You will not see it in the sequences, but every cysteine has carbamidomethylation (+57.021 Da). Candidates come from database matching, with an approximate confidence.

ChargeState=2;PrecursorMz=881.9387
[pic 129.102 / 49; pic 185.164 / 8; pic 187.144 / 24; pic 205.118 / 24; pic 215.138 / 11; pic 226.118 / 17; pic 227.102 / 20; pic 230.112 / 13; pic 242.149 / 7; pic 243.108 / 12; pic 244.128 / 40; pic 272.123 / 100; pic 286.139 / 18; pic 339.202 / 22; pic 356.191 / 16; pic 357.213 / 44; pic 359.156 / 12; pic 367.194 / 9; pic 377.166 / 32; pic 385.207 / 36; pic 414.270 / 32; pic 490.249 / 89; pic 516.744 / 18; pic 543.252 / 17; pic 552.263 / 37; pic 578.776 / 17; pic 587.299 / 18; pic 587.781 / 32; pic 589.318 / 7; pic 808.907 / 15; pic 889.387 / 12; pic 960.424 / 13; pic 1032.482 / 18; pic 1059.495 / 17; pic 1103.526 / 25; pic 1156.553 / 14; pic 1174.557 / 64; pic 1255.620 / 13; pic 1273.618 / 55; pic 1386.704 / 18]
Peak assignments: 205.118: y2 +VS | 377.166: y4 +N(deam)G | 490.249: y5 +L | 589.318: y6 +V | 215.138: b2 +TL | 587.299: b5 +KED | 1032.482: b9 | 516.744: b9++ | 1103.526: b10 +A | 552.263: b10++ | 1174.557: b11 +A | 587.781: b11++ | 1273.618: b12 +V | 1386.704: b13 +L | 244.128: y3-H2O | 359.156: y4-H2O | 543.252: b10-H2O++ | 1156.553: b11-H2O | 578.776: b11-H2O++ | 1255.620: b12-H2O | 187.144: a2 | 230.112: internal-TQ | 242.149: internal-AAV | 272.123: internal-EAA | 286.139: internal-LN(deam)G | 385.207: internal-VLN(deam)G
Leading candidate: TLKEDSTQEAAVLN(deam)GVS
ID confidence: high, 98%
Mods: deamidation on N14
Error: -0.2 ppm
Explained intensity: 72%
Taxon: Mus musculus
Measured neutral mass: 1761.863 Da
Order not fixed by the main ion series: T1-L2, K3-D5, S6-E9, N14-G15, V16-S17

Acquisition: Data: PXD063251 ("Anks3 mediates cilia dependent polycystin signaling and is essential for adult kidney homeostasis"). Sample origin: Mus musculus. Conditions of this sample: strain: Pkd1 flox/flox; Pax8rtTA; TetOCre; material: primary kidney cell culture; extract: anti-Anks3 immunoprecipitate, 75 kDa gel band. Digested with trypsin. These spectra were measured on Q Exactive Plus.